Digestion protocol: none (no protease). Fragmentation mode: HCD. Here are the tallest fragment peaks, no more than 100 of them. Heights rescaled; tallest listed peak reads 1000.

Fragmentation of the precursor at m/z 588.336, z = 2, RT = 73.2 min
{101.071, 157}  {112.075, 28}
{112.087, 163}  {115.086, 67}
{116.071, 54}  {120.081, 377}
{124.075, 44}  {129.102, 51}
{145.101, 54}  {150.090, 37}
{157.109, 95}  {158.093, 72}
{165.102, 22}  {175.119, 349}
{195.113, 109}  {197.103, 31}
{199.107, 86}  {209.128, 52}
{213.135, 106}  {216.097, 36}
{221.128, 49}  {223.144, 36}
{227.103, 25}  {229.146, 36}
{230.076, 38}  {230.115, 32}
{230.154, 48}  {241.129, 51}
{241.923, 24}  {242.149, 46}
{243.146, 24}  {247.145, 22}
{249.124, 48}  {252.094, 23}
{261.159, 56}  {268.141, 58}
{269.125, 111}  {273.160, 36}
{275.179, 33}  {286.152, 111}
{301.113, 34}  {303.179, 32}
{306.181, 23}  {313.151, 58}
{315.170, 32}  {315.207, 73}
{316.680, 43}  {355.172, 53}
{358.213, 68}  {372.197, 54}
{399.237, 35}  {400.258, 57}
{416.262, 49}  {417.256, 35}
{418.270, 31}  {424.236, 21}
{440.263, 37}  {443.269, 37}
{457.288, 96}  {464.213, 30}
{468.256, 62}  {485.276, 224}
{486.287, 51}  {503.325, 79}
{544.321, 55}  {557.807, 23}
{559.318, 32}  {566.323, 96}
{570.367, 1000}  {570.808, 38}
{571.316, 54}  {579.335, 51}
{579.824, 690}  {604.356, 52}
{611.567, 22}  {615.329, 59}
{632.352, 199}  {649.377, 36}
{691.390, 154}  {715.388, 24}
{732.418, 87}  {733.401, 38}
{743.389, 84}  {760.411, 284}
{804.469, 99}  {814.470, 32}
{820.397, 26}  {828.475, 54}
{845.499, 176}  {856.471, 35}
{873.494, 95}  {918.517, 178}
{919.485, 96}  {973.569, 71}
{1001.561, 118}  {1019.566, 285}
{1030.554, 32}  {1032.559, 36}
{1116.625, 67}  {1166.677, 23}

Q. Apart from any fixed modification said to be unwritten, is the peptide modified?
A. Nope.

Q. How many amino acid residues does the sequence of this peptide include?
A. Its length is 9 residues.

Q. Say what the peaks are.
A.
579.824 precursor-17^2
120.081 imm F
175.119 y1
1019.566 y8
760.411 b6
632.352 b5
918.517 y7
845.499 a7
112.087 imm R-17
101.071 imm Q
691.390 y5
1001.561 b8
286.152 y2-17
804.469 y6
157.109 y1-18
873.494 b7
732.418 a6
743.389 b6-17
158.093 y1-17
468.256 b4-17
615.329 b5-17
261.159 internal-IF
544.321 y4
372.197 b3
355.172 b3-17
604.356 a5
579.335 precursor-18^2
241.129 b2-17
416.262 y3
242.149 internal-QI
316.680 b5^2
216.097 internal-TN
856.471 b7-17
399.237 y3-17
303.179 y2
243.146 b4^2

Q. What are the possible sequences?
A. RTNIFQIQR (confidence 0.99)

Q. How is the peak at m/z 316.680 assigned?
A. Assignment for m/z 316.680: b5^2, i.e. the first 5 residues (RTNIF), charge 2+.

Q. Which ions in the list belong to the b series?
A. b3, b4, b5, b6, b7 and b8.

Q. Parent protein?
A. E3 ubiquitin-protein ligase HUWE1 (HUWE1, Q7Z6Z7), residues 3297 to 3305.